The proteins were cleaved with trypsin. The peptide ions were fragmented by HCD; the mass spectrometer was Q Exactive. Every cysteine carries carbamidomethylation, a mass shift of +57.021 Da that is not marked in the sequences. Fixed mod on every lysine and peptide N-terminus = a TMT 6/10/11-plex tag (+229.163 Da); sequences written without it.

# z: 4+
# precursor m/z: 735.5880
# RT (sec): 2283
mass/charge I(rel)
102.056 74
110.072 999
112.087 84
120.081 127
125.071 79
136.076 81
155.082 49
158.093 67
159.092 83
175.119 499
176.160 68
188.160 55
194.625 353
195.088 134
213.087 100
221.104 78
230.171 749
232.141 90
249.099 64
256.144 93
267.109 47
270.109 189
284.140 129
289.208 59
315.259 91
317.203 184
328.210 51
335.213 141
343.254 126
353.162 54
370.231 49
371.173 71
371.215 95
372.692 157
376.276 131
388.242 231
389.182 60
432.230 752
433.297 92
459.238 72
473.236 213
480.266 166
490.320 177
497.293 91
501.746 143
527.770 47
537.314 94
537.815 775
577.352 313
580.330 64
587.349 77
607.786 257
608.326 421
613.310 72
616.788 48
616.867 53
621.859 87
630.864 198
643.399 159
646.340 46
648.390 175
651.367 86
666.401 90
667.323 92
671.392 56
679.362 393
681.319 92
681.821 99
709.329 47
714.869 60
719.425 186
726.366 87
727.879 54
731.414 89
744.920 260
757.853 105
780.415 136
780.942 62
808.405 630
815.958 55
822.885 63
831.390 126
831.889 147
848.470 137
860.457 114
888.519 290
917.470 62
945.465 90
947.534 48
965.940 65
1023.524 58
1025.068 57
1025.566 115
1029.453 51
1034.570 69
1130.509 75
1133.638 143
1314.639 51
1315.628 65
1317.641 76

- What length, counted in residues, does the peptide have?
  Residues: 24.

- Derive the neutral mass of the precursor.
  Using (m/z − 1.00728) × 4, the mass is 2938.323 Da.

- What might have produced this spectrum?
  SYQAEHGPDFPWSVGEDM[Oxidation]SADGRR (0.99)

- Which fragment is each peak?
  175.119 -> y1, 388.242 -> y3, 194.625 -> y3 2+, 317.203 -> b1, 480.266 -> b2, 608.326 -> b3, 679.362 -> b4, 808.405 -> b5, 945.465 -> b6, 473.236 -> b6 2+, 501.746 -> b7 2+, 607.786 -> b9 2+, 681.319 -> b10 2+, 822.885 -> b12 2+, 158.093 -> y1-NH3, 370.231 -> y3-H2O, 371.215 -> y3-NH3, 289.208 -> a1, 580.330 -> a3, 651.367 -> a4, 780.415 -> a5, 917.470 -> a6, 270.109 -> internal GPD, 353.162 -> internal PWS-H2O, 371.173 -> internal PWS, 102.056 -> immonium E, 110.072 -> immonium H, 112.087 -> immonium R-NH3, 120.081 -> immonium F, 136.076 -> immonium Y, 159.092 -> immonium W, 230.171 -> intact tag, 681.821 -> b10 2+ M+1
Probably co-isolated: SDGKIDVSVEAASGGK [z=3] - 376.276 -> y1, 432.230 -> b2, 433.297 -> y2, 490.320 -> y3, 577.352 -> y4, 648.390 -> y5, 719.425 -> y6, 848.470 -> y7, 947.534 -> y8, 1034.570 -> y9, 1133.638 -> y10